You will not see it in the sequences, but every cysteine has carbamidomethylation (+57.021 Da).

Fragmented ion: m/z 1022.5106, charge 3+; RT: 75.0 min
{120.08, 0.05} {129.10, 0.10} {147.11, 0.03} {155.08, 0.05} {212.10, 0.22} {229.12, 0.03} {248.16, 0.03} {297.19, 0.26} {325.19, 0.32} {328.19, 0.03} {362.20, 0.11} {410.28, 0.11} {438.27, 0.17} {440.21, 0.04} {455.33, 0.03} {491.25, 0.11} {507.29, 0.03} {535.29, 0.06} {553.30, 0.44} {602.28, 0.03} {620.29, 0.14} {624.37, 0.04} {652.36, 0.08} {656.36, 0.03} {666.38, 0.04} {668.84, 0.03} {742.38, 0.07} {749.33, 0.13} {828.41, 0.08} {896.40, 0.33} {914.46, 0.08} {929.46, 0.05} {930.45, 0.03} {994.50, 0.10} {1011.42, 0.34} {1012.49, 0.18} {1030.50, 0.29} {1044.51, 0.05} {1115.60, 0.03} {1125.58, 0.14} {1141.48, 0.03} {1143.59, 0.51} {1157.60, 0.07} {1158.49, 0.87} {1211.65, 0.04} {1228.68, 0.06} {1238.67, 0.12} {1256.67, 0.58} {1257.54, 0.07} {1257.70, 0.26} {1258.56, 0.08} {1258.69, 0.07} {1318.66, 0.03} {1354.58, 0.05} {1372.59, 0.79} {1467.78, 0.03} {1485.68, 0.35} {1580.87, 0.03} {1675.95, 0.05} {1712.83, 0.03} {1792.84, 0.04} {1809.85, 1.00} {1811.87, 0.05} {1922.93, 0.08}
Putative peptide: VKVEEAGDTTLLPGGLIDVFDFEEENTK
Reliability: 99%
Next best: n/a
Chemical formula: C136H213N31O49
Cleavages seen: 18 of 27
Precursor neutral mass: 3064.510 Da
Ions assigned: 147.11 is y1, 248.16 is y2, 362.20 is y3, 491.25 is y4, 620.29 is y5, 749.33 is y6, 896.40 is y7, 1011.42 is y8, 1158.49 is y9, 1372.59 is y11, 1485.68 is y12, 1809.85 is y16, 1922.93 is y17, 656.36 is b6, 828.41 is b8, 929.46 is b9, 1030.50 is b10, 1143.59 is b11, 1256.67 is b12, 1467.78 is b15, 1580.87 is b16, 129.10 is y1-H2O, 602.28 is y5-H2O, 1141.48 is y9-NH3, 1354.58 is y11-H2O, 1792.84 is y16-NH3, 438.27 is b4-H2O, 1012.49 is b10-H2O, 1125.58 is b11-H2O, 1238.67 is b12-H2O, 1115.60 is a11, 1228.68 is a12, 155.08 is PG internal, 212.10 is PGG internal, 229.12 is VE internal, 325.19 is LPGG internal, 328.19 is IDV internal, 553.30 is PGGLID internal, 120.08 is imm F

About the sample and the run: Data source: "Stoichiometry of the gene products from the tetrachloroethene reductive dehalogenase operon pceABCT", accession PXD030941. The digest was prepared with trypsin. Instrument for these spectra: Orbitrap Exploris 480.